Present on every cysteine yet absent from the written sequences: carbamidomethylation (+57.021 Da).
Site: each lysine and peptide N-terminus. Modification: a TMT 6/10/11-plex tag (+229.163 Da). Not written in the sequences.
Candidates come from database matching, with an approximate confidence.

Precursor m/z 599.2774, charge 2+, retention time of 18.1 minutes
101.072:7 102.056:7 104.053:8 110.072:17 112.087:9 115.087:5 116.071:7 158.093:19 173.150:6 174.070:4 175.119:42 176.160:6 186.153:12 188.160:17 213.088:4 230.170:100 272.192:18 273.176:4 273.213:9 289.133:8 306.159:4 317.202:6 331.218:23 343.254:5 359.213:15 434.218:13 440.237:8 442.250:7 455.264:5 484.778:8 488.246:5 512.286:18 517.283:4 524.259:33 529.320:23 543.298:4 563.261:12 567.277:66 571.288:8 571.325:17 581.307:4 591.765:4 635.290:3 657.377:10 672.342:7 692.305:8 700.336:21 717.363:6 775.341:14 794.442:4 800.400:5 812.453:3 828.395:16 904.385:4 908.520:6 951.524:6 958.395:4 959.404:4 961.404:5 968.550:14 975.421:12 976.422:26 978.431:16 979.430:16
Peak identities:
175.12	y(1) +R
306.16	y(2) +M
434.22	y(3) +Q
563.26	y(4) +E
692.31	y(5) +E
359.21	b(1) +E
635.29	b(3) +M[Oxidation]E
158.09	y(1)-17
289.13	y(2)-17
775.34	y(6)-64
442.25	b(2)-64
700.34	b(4)-64
828.40	b(5)-64
331.22	a(1)
567.28	precursor-64^2
101.07	immonium Q
102.06	immonium E
104.05	immonium M
112.09	immonium R-17
230.17	tag ion
Interpretation: EM[Oxidation]EEQMR (firm, 99%)
Mods: oxidation on M2
Mass error: +2.8 ppm
Matched intensity: 50%
Backbone bonds with an ion: 6 of 6
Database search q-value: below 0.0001
Protein match: Splicing factor, proline- and glutamine-rich (Sfpq, Q8VIJ6)
Stretches of unproven order: none

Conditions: The sample derives from Mus musculus. Cleaved with trypsin. MS used: Q Exactive HF.